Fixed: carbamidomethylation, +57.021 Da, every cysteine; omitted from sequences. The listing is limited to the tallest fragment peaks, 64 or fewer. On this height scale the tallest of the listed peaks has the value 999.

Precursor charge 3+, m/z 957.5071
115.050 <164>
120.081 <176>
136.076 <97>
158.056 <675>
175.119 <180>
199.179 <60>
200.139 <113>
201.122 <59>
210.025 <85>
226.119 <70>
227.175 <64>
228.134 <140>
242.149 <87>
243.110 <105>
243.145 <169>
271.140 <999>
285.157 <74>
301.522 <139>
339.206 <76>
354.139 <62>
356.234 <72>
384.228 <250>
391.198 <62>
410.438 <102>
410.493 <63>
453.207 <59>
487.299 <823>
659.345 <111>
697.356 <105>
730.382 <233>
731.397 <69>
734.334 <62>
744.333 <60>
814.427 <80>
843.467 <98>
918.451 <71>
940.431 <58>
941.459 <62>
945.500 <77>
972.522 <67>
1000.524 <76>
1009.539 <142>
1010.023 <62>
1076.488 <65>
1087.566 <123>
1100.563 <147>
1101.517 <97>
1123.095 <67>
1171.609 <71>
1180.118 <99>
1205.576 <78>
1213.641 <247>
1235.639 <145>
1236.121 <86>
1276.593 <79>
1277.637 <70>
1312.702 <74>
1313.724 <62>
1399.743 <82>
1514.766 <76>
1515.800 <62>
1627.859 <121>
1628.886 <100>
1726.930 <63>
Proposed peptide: (+43.01)-NIIQNAGVQYVLDSVIQELAGDPSKR
How sure: 0.90
Elemental formula: C124H204N36O42; Monoisotopic mass: 2869.4934 Da; Precursor error: +2.1 ppm; Share of listed intensity explained: 74%; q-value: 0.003; Protein: alpha-mannosidase (DPMN_035724, A0A9D4M9P2); Precursor neutral mass: 2869.499 Da
Assigned peaks: 175.12 is y1+, 487.30 is y4+, 659.35 is y6+, 730.38 is y7+, 843.47 is y8+, 972.52 is y9+, 1100.56 is y10+, 1213.64 is y11+, 1312.70 is y12+, 1399.74 is y13+, 1514.77 is y14+, 1627.86 is y15+, 814.43 is y15++, 1726.93 is y16+, 945.50 is y17++, 1009.54 is y18++, 1087.57 is y20++, 1123.10 is y21++, 1180.12 is y22++, 158.06 is b1+, 271.14 is b2+, 384.23 is b3+, 697.36 is b6+, 1000.52 is y18-H2O++, 1171.61 is y22-NH3++, 1235.64 is y23-NH3++, 243.15 is a2+, 356.23 is a3+, 199.18 is int. II-CO, 200.14 is int. VQ-CO, 227.18 is int. II, 228.13 is int. VQ, 242.15 is int. IQ, 243.11 is int. QN, 285.16 is int. GVQ, 391.20 is int. VQY, 136.08 is imm. Y

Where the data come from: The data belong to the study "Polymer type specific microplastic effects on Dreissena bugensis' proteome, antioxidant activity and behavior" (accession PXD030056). Taxonomy: Dreissena rostriformis bugensis. The proteins were cleaved with trypsin. Run on Q Exactive HF-X.